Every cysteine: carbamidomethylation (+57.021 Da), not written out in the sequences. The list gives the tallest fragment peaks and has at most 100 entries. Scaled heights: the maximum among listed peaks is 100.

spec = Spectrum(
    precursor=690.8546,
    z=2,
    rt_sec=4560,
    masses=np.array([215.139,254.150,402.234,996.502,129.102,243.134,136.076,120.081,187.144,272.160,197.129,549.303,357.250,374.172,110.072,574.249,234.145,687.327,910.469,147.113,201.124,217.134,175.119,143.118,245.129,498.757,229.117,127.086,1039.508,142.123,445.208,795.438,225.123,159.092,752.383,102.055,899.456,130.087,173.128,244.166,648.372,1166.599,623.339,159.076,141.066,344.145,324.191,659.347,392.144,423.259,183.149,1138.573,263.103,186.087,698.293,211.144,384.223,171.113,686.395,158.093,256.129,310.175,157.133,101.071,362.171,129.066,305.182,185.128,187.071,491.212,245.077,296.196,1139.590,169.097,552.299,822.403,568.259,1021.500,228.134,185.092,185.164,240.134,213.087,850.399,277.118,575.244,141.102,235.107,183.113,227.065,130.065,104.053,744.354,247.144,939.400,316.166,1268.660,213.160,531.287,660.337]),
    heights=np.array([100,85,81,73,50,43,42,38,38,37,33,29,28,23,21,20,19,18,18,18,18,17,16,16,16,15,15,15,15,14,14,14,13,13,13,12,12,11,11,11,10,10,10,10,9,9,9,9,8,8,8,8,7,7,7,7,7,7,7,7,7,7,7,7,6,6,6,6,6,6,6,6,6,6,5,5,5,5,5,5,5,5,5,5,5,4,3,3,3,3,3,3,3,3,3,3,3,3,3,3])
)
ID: ELVEDFVFPASK, probability 0.99
Chemical formula: C65H97N13O20 | Theoretical neutral mass: 1379.6973 Da | Cleavages seen: 10 of 11 | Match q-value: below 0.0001 | Order taken from the database: E1-L2
Interpreted peaks: 102.055 -> a1, 120.081 -> imm. F, 129.102 -> y1-H2O, 130.087 -> y1-NH3, 147.113 -> y1, 215.139 -> a2, 225.123 -> b2-H2O, 234.145 -> y2, 243.134 -> b2, 256.129 -> int(PAS), 305.182 -> y3, 316.166 -> int(FPA), 324.191 -> b3-H2O, 344.145 -> int(VED), 362.171 -> int(DFV), 384.223 -> y4-H2O, 392.144 -> int(EDF), 402.234 -> y4, 491.212 -> int(VEDF), 531.287 -> y5-H2O, 549.303 -> y5, 568.259 -> b5-H2O, 648.372 -> y6, 795.438 -> y7, 910.469 -> y8, 1021.500 -> y9-H2O, 1039.508 -> y9, 1138.573 -> y10

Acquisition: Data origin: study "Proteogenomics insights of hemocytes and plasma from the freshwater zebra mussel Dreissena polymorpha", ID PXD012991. The sample derives from Dreissena polymorpha. Enzymatic digestion was performed using trypsin. The instrument was Q Exactive.